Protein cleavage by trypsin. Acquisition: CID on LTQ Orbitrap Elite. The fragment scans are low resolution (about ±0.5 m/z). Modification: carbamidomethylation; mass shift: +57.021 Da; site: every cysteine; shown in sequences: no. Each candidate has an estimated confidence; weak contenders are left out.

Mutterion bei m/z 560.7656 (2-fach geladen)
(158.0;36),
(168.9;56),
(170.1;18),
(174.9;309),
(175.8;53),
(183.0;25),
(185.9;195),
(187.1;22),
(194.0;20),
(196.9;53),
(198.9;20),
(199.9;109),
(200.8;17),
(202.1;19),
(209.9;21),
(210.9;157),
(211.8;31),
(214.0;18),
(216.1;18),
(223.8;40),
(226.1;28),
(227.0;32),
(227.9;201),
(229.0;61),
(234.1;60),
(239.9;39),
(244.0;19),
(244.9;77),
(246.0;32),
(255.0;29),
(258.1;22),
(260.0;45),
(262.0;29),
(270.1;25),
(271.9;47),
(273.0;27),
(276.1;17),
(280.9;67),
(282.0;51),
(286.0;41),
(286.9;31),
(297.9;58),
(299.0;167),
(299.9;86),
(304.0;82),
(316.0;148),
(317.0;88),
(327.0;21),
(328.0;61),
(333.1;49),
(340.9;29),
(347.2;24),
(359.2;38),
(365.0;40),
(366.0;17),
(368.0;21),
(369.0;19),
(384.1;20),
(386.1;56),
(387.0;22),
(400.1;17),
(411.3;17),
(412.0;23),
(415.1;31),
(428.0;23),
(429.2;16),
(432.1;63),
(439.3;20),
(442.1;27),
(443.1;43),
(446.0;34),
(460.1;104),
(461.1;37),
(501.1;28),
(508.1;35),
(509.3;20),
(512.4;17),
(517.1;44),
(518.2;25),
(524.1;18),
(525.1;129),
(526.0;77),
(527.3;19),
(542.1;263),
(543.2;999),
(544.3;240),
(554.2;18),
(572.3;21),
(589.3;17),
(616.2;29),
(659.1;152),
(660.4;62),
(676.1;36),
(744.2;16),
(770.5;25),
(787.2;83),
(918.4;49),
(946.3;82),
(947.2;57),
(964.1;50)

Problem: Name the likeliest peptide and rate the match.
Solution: ANMQSERER, 99%

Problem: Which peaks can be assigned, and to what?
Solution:
174.9,y1 +R
304.0,y2 +E
460.1,y3 +R
676.1,y5 +SE
525.1,y8²⁺ +NMQ
185.9,b2 +AN
317.0,b3 +M
946.3,b8
442.1,y3-H2O
443.1,y3-NH3
659.1,y5-NH3
787.2,y6-NH3
168.9,b2-NH3
299.0,b3-H2O
428.0,b4-NH3
461.1,y3 13C
947.2,b8 13C